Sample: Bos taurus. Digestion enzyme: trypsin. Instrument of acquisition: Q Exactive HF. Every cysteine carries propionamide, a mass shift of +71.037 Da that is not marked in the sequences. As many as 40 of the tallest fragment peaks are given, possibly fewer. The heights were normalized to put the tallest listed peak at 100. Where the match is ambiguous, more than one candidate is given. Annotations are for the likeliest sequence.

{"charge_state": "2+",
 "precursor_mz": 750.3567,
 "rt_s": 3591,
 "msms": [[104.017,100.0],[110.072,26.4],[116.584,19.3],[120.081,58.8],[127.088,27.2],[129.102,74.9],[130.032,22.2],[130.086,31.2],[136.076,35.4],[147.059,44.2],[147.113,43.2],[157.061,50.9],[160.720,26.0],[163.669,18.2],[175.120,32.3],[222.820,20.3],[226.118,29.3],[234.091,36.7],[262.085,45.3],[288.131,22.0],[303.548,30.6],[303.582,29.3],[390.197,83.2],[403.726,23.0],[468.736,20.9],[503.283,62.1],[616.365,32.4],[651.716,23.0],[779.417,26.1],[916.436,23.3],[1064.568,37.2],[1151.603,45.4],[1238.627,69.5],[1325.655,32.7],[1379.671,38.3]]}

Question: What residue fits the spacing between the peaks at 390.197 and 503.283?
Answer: Observed difference: 113.086. Matching residue: leucine or isoleucine (L/I). Residue mass: 113.084.

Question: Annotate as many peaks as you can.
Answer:
147.113	y1 +K
390.197	y4 +GAD
503.283	y5 +L
616.365	y6 +I
1064.568	y10
1151.603	y11 +S
1238.627	y12 +S
1325.655	y13 +S
262.085	b2 +CS
129.102	y1-H2O
130.086	y1-NH3
147.059	a1
234.091	a2
136.076	imm Y

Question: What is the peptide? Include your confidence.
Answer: CSSSGDLYILGADK (confidence 0.99)

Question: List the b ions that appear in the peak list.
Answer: b2.

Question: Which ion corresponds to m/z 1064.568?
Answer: The ion y10 gives the peak at m/z 1064.568; it corresponds to the last 10 residues (GDLYILGADK), charge 1+.

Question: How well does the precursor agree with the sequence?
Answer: The m/z should be 750.3560 in theory, so the error is +1.0 ppm.

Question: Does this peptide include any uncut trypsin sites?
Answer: Count: 0.